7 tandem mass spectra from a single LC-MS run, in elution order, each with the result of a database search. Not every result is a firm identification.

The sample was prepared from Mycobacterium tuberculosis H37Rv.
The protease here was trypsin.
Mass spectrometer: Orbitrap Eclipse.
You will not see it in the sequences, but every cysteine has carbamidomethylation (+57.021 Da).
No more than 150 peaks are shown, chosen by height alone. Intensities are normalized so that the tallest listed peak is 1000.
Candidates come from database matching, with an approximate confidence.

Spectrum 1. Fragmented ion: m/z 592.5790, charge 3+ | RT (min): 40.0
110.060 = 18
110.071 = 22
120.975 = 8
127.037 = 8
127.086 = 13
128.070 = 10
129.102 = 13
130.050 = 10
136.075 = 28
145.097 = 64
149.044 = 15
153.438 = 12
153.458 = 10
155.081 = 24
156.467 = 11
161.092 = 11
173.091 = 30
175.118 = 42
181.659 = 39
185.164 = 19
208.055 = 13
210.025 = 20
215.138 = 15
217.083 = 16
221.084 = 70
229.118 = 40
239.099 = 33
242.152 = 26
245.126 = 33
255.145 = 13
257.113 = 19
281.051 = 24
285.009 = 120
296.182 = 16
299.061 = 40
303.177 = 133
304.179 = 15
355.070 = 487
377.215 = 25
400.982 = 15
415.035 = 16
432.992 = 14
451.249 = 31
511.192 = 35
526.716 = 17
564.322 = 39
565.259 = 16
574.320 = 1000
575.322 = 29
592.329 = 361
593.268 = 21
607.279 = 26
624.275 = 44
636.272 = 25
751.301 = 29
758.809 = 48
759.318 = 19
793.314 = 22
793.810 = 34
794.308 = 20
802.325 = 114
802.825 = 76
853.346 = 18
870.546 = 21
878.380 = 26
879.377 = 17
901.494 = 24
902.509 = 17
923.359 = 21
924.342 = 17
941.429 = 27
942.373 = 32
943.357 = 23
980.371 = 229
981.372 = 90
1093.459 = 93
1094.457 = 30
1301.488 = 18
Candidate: ATSGDNHLGGDDW(diox)DQR - high, 90%
PTMs: dioxidation on W13 | Elemental formula: C70H102N24O31 | Explained intensity: 27% | Bonds covered: 9 of 15 | Source protein: Chaperone protein DnaK (dnaK, P9WMJ9) | Position in protein: 192-207 | Precursor neutral mass: 1774.715 Da
Explained peaks:
- y1, 175.118
- y2, 303.177
- y4, 636.272
- y5, 751.301
- y7, 923.359
- y8, 980.371
- y9, 1093.459
- y13^2+, 758.809
- y14^2+, 802.325
- b2, 173.091
- y14-18^2+, 793.314
- y14-17^2+, 793.810
- b2-18, 155.081
- a2, 145.097
- immonium H, 110.071
- y2 iso1, 304.179
- y14-17^2+ iso1, 794.308
- y14^2+ iso1, 802.825
- y8 iso1, 981.372
- y9 iso1, 1094.457

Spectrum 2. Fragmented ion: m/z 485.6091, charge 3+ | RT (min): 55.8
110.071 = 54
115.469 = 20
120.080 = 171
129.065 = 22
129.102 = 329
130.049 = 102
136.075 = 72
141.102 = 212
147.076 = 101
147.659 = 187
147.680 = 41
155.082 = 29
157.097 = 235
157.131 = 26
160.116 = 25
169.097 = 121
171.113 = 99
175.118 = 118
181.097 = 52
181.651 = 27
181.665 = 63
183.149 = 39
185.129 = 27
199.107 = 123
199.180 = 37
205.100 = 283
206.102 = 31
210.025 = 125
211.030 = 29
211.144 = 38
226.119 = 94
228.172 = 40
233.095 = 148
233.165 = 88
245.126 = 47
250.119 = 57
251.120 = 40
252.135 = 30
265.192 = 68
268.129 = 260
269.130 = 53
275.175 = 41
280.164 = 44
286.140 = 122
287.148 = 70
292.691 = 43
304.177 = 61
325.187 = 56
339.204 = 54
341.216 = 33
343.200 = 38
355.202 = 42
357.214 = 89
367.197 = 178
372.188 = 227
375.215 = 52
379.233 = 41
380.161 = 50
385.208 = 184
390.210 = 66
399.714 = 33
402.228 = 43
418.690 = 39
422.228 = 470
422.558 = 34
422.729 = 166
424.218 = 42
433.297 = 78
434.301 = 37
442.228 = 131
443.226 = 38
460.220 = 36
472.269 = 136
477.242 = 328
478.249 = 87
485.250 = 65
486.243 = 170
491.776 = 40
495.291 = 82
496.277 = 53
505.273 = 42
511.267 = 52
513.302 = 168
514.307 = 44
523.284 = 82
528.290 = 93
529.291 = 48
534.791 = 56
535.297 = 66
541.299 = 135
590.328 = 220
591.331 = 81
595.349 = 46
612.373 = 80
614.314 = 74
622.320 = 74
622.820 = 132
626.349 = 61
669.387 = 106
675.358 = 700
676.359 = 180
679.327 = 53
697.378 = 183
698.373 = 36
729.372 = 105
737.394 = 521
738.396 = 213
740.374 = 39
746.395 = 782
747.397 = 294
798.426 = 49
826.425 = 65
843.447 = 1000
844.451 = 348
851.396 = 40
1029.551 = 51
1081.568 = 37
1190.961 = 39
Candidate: VKPTSVPAFRPGAQ - very high, 99%
PTMs: none | Elemental formula: C66H107N19O18 | Explained intensity: 47% | Bonds covered: 9 of 13 | Source protein: DNA-binding protein HupB (hupB, P9WMK7) | Position in protein: 73-86 | Precursor neutral mass: 1453.805 Da | Cleavage: one end was not made by the enzyme
Explained peaks:
- y1, 147.076
- y4, 372.188
- y5, 528.290
- y6, 675.358
- y7, 746.395
- y8, 843.447
- y8^2+, 422.228
- y10, 1029.551
- b2, 228.172
- b5, 513.302
- b6, 612.373
- y1-18, 129.065
- y1-17, 130.049
- y5-17, 511.267
- y7-17, 729.372
- y8-17, 826.425
- b2-17, 211.144
- b5-18, 495.291
- b5-17, 496.277
- b6-17, 595.349
- int(PGA), 226.119
- int(PTS-18), 268.129
- int(PTS), 286.140
- int(AFR), 375.215
- int(PTSV), 385.208
- int(PAFR), 472.269
- immonium F, 120.080
- int(PTS-18) iso1, 269.130
- y8^2+ iso1, 422.729
- b5 iso1, 514.307
- y5 iso1, 529.291
- y6 iso1, 676.359
- y7 iso1, 747.397
- y8 iso1, 844.451

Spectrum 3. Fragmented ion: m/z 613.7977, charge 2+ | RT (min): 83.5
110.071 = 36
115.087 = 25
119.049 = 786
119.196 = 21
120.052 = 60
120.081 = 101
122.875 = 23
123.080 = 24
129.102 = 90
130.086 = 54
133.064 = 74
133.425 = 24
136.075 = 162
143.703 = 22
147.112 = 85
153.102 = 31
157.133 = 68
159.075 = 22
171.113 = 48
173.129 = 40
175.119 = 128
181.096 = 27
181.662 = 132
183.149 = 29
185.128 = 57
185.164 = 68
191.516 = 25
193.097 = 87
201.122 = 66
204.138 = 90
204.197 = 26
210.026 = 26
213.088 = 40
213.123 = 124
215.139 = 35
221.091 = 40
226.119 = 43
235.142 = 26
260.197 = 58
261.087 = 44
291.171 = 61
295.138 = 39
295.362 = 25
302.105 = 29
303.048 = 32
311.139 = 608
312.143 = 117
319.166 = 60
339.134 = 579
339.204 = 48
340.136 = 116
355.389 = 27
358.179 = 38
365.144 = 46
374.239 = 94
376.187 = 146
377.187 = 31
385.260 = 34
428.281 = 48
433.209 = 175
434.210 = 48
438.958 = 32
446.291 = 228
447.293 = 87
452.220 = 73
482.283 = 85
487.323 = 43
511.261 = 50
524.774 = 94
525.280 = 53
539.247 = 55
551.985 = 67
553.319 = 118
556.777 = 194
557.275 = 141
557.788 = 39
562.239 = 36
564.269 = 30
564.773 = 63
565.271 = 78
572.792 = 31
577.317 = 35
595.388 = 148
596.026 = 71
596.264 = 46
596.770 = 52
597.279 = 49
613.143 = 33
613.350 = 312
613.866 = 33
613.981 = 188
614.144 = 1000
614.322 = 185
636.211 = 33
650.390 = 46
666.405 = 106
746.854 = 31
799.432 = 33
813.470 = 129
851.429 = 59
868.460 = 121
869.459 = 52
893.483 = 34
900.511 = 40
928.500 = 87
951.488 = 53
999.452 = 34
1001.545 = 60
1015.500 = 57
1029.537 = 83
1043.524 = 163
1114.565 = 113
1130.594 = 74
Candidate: NPM(ox)W(diox)YLNLK - low, 40%
Precursor neutral mass: 1225.581 Da
Explained peaks:
- y1, 147.112
- y2, 260.197
- y3, 374.239
- y4, 487.323
- y5, 650.390
- y6, 868.460
- y7, 1015.500
- y8^2+, 556.777
- y1-18, 129.102
- y1-17, 130.086
- y6-17, 851.429
- y7-64, 951.488
- y8-64^2+, 524.774
- b3-64, 295.138
- immonium Y, 136.075
- y8-64^2+ iso1, 525.280
- y8^2+ iso1, 557.275
- y6 iso1, 869.459

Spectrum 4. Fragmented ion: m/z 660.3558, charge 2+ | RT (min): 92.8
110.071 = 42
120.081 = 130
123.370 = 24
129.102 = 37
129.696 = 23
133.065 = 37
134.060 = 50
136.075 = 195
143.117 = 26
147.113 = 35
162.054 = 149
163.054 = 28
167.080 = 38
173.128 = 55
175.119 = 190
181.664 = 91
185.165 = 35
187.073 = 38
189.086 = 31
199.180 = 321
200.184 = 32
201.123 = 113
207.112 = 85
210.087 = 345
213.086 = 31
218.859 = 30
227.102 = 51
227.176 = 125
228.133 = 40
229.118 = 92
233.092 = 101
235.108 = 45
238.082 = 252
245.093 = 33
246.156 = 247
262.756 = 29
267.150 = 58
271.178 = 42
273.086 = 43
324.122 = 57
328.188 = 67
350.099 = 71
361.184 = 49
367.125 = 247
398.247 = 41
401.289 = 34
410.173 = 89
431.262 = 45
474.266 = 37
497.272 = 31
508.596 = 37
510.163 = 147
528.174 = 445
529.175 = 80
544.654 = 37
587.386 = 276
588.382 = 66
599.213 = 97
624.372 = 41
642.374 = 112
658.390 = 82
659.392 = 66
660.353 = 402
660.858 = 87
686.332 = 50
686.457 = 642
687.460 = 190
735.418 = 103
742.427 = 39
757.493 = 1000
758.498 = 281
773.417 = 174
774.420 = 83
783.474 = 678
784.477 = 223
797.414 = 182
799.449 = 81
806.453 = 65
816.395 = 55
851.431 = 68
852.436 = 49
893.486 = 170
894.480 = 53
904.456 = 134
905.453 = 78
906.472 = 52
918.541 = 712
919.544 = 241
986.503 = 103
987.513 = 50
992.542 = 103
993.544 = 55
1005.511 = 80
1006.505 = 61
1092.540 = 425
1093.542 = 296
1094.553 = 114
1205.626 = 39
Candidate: ILSTMDALIDAR picked at isotope +1 - very high, 99%
PTMs: none | Elemental formula: C56H99N15O19S | Explained intensity: 20% | Bonds covered: 10 of 11 | Source protein: ESX conserved component EccC2. ESX-2 type VII secretion system protein. Possible membrane protein (eccC2, O05450) | Position in protein: 945-956 | Precursor neutral mass: 1318.697 Da (M+1 peak)
Explained peaks:
- y1, 175.119
- y2, 246.156
- y3, 361.184
- y4, 474.266
- y6, 658.390
- y7, 773.417
- y8, 904.456
- y9, 1005.511
- y10, 1092.540
- y11, 1205.626
- b2, 227.176
- a2, 199.180
- a2 iso1, 200.184
- y6 iso1, 659.392
- y7 iso1, 774.420
- y8 iso1, 905.453
- y9 iso1, 1006.505
- y10 iso1, 1093.542
- y10 iso2, 1094.553

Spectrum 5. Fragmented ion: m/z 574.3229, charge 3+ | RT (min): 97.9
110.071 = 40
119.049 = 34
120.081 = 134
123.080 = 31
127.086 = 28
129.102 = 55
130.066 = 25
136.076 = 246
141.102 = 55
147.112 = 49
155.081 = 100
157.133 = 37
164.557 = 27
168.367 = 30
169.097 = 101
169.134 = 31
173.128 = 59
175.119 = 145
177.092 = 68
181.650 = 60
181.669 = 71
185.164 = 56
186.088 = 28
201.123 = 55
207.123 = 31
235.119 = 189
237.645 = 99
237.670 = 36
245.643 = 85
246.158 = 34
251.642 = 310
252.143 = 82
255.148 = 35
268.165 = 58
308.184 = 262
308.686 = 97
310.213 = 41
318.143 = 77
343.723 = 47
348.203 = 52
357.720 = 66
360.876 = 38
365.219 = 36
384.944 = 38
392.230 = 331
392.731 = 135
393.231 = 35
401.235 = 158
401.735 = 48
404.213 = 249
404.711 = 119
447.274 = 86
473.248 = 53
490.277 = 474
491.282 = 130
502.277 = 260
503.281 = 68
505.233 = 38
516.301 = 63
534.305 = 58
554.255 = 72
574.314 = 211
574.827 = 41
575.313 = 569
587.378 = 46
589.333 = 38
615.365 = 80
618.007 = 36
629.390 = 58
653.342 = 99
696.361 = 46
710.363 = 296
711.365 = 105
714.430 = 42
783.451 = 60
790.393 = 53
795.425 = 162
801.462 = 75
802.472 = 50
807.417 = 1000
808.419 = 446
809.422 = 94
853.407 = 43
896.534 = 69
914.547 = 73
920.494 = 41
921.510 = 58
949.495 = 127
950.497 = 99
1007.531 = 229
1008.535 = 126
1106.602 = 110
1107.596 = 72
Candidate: PAVPHLVSLPGYPFAR - very high, 99%
PTMs: none | Elemental formula: C83H125N21O19 | Explained intensity: 74% | Bonds covered: 13 of 15 | Source protein: Phenolphthiocerol/phthiocerol polyketide synthase subunit E (ppsE, P9WQE1) | Position in protein: 875-890 | Precursor neutral mass: 1719.947 Da
Explained peaks:
- y1, 175.119
- y2, 246.158
- y4, 490.277
- y4^2+, 245.643
- y5, 653.342
- y6, 710.363
- y7, 807.417
- y7^2+, 404.213
- y8, 920.494
- y9, 1007.531
- y10, 1106.602
- b2, 169.097
- b3, 268.165
- b4, 365.219
- b5, 502.277
- b5^2+, 251.642
- b6, 615.365
- b6^2+, 308.184
- b7, 714.430
- b7^2+, 357.720
- b8, 801.462
- b8^2+, 401.235
- b9, 914.547
- y4-17, 473.248
- y7-17, 790.393
- b8-18, 783.451
- b8-18^2+, 392.230
- b9-18, 896.534
- a2, 141.102
- int(PG-28), 127.086
- int(PG), 155.081
- int(SL-28), 173.128
- int(SL), 201.123
- int(PH-28), 207.123
- int(PH), 235.119
- int(PGY), 318.143
- int(PHL), 348.203
- int(VPHL), 447.274
- int(PHLVS), 534.305
- immonium H, 110.071
- immonium F, 120.081
- immonium Y, 136.076
- b5^2+ iso1, 252.143
- b6^2+ iso1, 308.686
- b8-18^2+ iso1, 392.731
- b8-18^2+ iso2, 393.231
- b8^2+ iso1, 401.735
- y7^2+ iso1, 404.711
- y4 iso1, 491.282
- b5 iso1, 503.281
- y6 iso1, 711.365
- b8 iso1, 802.472
- y7 iso1, 808.419
- y7 iso2, 809.422
- y9 iso1, 1008.535
- y10 iso1, 1107.596

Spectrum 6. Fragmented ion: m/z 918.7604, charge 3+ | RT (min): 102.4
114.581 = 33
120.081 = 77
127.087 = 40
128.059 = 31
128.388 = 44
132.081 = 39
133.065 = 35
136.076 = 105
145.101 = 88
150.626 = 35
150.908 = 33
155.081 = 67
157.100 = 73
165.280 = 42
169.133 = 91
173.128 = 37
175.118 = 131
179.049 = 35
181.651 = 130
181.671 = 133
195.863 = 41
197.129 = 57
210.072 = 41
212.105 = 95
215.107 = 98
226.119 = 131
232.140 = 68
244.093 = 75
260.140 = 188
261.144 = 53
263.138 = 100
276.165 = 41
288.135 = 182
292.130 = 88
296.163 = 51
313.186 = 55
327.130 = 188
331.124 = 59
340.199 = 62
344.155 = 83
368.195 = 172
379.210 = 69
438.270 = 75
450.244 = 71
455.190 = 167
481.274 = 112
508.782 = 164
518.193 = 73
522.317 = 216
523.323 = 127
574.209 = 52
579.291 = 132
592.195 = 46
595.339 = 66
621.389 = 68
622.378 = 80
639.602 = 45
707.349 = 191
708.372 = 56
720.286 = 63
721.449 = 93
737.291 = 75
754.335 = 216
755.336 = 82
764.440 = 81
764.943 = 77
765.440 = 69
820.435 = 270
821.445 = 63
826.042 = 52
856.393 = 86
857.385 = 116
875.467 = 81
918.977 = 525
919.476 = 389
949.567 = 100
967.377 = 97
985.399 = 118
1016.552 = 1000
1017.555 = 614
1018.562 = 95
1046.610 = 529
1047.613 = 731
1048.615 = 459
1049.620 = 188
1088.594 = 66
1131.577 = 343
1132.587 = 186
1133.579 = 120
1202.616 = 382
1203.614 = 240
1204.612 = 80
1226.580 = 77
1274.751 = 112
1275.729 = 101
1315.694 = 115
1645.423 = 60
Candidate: YQDQSDFTPNDQLADPVLQEAFGR - very high, 99%
PTMs: none | Elemental formula: C120H176N32O43 | Explained intensity: 40% | Bonds covered: 13 of 23 | Source protein: Probable serine protease HtrA1 (htrA1, O06291) | Position in protein: 79-102 | Precursor neutral mass: 2753.259 Da
Explained peaks:
- y1, 175.118
- y2, 232.140
- y3, 379.210
- y4, 450.244
- y5, 579.291
- y6, 707.349
- y7, 820.435
- y9, 1016.552
- y9^2+, 508.782
- y10, 1131.577
- y11, 1202.616
- y12, 1315.694
- b2, 292.130
- b8, 985.399
- b4-17, 518.193
- b8-18, 967.377
- int(QLA), 313.186
- int(PND), 327.130
- int(DQS), 331.124
- int(PVLQ), 438.270
- int(PNDQ), 455.190
- immonium F, 120.081
- immonium Y, 136.076
- y7 iso1, 821.445
- y9 iso1, 1017.555
- y9 iso2, 1018.562
- y10 iso1, 1132.587
- y11 iso1, 1203.614
- y11 iso2, 1204.612

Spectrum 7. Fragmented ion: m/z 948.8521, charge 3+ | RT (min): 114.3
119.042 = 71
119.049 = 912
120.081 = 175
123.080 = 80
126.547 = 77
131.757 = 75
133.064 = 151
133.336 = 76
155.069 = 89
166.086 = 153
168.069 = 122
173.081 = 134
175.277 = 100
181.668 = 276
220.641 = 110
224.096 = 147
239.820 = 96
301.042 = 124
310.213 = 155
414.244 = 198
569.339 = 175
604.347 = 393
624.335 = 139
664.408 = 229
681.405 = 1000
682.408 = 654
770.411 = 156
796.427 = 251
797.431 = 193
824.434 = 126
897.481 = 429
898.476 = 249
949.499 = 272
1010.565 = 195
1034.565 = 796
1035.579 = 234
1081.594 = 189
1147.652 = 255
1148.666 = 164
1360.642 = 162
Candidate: SATPVLLPDVVAAAPGMTAALTDPVAPAAR picked at isotope +1 - low, 60%
Precursor neutral mass: 2843.534 Da (M+1 peak)
Explained peaks:
- y4, 414.244
- y7, 681.405
- y8, 796.427
- y9, 897.481
- y10, 1010.565
- y11, 1081.594
- b6, 569.339
- b7-18, 664.408
- int(PVL), 310.213
- y7 iso1, 682.408
- y8 iso1, 797.431